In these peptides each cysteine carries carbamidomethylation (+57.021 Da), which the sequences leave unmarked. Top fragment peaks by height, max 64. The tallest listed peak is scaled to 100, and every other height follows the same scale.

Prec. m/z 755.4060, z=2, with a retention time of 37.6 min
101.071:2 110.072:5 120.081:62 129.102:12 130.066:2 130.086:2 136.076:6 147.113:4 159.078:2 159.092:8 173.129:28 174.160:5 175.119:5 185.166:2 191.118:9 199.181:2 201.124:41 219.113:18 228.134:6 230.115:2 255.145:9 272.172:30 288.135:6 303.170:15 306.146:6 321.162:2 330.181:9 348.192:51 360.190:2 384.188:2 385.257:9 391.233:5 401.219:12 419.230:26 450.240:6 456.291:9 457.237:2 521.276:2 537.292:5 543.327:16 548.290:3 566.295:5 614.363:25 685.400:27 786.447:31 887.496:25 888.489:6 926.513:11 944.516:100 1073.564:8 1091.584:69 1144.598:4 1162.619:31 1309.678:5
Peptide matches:
- SLFAFGTTAASALPR | 99%
PTMs: none
Chemical formula: C69H108N18O20
Share of listed intensity explained: 88%
Species: Toxoplasma gondii
Neutral mass: 1508.797 Da
What each peak is:
ion	m/z
F immonium	120.081
internal GT	159.078
a2	173.129
y1	175.119
internal FA-CO	191.118
b2	201.124
internal FA	219.113
internal AAS	230.115
y2-NH3	255.145
y2	272.172
internal FGT-H2O	288.135
internal FGT	306.146
b3-H2O	330.181
b3	348.192
y3	385.257
a4	391.233
b4-H2O	401.219
b4	419.230
y4	456.291
y11-H2O²⁺	537.292
y5	543.327
b5-H2O	548.290
b5	566.295
y6	614.363
y7	685.400
y8	786.447
y9	887.496
y10-H2O	926.513
y10	944.516
y11-H2O	1073.564
y11	1091.584
y12	1162.619
y13	1309.678

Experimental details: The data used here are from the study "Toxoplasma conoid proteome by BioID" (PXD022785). The sample was taken from Toxoplasma gondii RH. The sample: strain: RH Δku80 TATi; material: tachyzoites; treatment: biotin; dose: 150 µM; time: 24 h; medium: ED1 medium in human foreskin fibroblasts; extract: streptavidin pulldown. Protease used: trypsin. Spectra from Q Exactive.